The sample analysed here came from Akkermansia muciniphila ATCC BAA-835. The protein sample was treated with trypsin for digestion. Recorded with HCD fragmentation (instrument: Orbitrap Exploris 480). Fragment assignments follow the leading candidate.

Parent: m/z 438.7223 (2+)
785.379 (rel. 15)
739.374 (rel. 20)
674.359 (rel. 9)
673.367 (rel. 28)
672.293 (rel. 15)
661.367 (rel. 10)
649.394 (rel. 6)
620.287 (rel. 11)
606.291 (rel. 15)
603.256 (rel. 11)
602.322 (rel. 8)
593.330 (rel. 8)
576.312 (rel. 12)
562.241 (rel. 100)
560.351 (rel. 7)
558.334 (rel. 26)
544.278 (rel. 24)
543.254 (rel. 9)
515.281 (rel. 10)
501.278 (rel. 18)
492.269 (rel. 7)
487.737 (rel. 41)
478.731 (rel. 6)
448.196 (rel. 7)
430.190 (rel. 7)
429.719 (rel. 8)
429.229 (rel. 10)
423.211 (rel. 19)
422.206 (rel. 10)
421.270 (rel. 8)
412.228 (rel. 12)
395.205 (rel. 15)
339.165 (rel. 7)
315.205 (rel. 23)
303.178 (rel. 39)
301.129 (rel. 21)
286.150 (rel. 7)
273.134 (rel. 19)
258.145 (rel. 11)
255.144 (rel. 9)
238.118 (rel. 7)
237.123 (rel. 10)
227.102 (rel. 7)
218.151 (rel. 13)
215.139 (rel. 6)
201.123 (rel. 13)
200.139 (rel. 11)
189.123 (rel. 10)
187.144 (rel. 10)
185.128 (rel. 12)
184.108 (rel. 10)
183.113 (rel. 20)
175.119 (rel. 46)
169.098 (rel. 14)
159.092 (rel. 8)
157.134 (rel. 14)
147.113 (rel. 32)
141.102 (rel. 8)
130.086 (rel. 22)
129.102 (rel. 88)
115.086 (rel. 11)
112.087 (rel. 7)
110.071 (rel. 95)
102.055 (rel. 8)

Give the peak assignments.
110.071: imm. H | 129.102: y1-H2O | 130.086: y1-NH3 | 147.113: y1 | 200.139: y2-H2O | 201.123: y2-NH3 | 218.151: y2 | 273.134: a2 | 301.129: b2 | 315.205: y3 | 429.719: p-H2O 2+ | 430.190: b3-H2O | 448.196: b3 | 562.241: b4 | 576.312: y5 | 739.374: y6

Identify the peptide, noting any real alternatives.
HYFNPAK
Certainty: 0.99
Next best: none in contention

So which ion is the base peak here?
The ion observed at m/z 562.241 is b4. It represents the first 4 residues (HYFN), charge 1+.

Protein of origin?
UDP-N-acetylglucosamine--N-acetylmuramyl-(pentapeptide) pyrophosphoryl-undecaprenol N-acetylglucosamine transferase (murG, B2UPW1), residues 159 to 165.

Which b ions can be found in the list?
b2, b3 and b4.